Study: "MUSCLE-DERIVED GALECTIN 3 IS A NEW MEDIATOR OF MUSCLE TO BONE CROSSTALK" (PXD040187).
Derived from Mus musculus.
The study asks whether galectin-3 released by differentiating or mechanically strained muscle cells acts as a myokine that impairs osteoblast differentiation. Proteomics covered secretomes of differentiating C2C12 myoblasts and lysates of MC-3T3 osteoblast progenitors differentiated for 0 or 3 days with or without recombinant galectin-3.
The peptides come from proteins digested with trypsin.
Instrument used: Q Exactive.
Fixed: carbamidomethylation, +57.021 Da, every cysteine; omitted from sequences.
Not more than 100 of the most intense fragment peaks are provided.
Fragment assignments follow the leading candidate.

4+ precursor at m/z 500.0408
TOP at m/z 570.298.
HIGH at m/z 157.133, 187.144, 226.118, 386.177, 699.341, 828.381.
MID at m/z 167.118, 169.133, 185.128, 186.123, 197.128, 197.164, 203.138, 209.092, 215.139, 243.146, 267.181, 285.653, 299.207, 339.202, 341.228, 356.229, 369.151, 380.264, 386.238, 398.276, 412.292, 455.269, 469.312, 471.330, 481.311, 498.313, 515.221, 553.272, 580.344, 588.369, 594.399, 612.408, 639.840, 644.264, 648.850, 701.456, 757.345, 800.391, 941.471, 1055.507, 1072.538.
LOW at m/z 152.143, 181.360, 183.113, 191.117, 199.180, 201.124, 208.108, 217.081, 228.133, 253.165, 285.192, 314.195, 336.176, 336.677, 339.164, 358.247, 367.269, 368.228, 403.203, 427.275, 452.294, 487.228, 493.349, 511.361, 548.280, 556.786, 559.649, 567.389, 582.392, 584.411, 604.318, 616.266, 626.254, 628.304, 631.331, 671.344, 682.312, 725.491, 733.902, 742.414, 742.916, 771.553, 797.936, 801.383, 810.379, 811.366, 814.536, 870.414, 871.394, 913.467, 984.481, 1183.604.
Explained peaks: {"y5+": 588.369, "y6+": 701.456, "y7+": 814.536, "b3+": 228.133, "b5+": 455.269, "b7+": 671.344, "b11+": 1183.604, "b12++": 648.850, "b12-H2O++": 639.840}
Suggested sequence: GGLINESLRDQLLVTIQK (weak, 45%)